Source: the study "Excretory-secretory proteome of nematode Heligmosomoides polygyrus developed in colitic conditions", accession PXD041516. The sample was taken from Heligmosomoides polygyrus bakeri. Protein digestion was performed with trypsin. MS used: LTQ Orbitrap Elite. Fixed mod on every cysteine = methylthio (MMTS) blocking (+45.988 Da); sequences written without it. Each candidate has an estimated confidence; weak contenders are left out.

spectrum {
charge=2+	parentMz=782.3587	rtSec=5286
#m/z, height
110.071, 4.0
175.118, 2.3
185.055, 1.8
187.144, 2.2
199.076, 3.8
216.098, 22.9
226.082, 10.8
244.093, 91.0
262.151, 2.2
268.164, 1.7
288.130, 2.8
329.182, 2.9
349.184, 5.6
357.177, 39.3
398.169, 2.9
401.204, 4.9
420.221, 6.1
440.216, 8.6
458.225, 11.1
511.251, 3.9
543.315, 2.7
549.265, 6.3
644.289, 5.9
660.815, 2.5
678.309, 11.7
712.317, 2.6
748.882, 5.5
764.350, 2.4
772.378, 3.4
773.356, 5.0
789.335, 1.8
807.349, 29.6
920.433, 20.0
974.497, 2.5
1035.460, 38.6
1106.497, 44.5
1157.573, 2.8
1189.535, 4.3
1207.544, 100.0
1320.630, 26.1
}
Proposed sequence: NEITADIEEEASSR [99%]
Elemental formula: C62H102N18O29
Calculated monoisotopic mass: 1562.7060 Da
Backbone bonds with an ion: 12 of 13
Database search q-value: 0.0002
From protein: Zinc metalloproteinase (HPBE_LOCUS23140, A0A183GKC3)
Location: 108-121
Organism: Heligmosomoides polygyrus
Specificity: one end was not made by the enzyme
Order not fixed by the main ion series: N1-E2
Explained peaks: y1+ (175.12), a2+ (216.10), b2-H2O+ (226.08), b2+ (244.09), y2+ (262.15), a3+ (329.18), y3+ (349.18), b3+ (357.18), ITAD internal (401.20), y4+ (420.22), b4-H2O+ (440.22), b4+ (458.23), b5-H2O+ (511.25), y5+ (549.27), b6+ (644.29), y12++ (660.82), y6+ (678.31), precursor-H2O++ (773.36), y7-H2O+ (789.34), y7+ (807.35), y8+ (920.43), y9+ (1035.46), y10+ (1106.50), y11-H2O+ (1189.54), y11+ (1207.54), y12+ (1320.63)